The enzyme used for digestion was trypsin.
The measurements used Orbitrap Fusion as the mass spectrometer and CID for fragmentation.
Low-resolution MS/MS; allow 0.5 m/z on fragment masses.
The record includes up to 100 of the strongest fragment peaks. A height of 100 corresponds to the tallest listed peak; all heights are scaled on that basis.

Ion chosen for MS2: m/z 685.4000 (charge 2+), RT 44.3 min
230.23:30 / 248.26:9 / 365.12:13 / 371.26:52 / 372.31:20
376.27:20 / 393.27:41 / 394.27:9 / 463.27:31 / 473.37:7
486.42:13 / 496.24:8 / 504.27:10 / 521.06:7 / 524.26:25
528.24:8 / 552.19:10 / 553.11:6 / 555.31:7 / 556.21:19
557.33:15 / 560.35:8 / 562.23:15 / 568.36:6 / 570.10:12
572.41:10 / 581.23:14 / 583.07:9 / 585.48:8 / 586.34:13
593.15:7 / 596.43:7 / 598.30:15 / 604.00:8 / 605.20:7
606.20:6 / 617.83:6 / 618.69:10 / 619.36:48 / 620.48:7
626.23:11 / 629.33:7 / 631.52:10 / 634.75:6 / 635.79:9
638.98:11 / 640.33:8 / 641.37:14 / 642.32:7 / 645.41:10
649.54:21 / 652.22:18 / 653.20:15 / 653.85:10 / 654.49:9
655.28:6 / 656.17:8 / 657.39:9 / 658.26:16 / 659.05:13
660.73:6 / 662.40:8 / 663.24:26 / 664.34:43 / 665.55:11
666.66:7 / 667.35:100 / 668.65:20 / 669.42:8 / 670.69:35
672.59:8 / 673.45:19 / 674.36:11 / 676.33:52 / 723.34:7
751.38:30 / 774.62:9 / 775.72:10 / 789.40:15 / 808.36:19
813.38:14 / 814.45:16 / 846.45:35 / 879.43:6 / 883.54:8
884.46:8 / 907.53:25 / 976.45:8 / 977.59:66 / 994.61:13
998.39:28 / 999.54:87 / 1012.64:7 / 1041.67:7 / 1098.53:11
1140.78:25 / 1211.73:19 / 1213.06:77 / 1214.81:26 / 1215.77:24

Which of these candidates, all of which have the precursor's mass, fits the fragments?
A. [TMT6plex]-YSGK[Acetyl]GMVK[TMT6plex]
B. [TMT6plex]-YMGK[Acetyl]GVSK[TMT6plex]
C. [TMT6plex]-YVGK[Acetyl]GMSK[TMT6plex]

B = [TMT6plex]-YMGK[Acetyl]GVSK[TMT6plex].

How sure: 99%
Fragment annotation: 376.27 y1, 393.27 b1, 394.27 b1 13C, 463.27 y2, 496.24 a2, 524.26 b2, 562.23 y3, 581.23 b3, 619.36 y4, 620.48 y4 13C, 676.33 precursor-H2O^2, 723.34 a4, 751.38 b4, 789.40 y5, 808.36 b5, 846.45 y6, 879.43 a6, 907.53 b6, 976.45 b7-H2O, 977.59 y7, 994.61 b7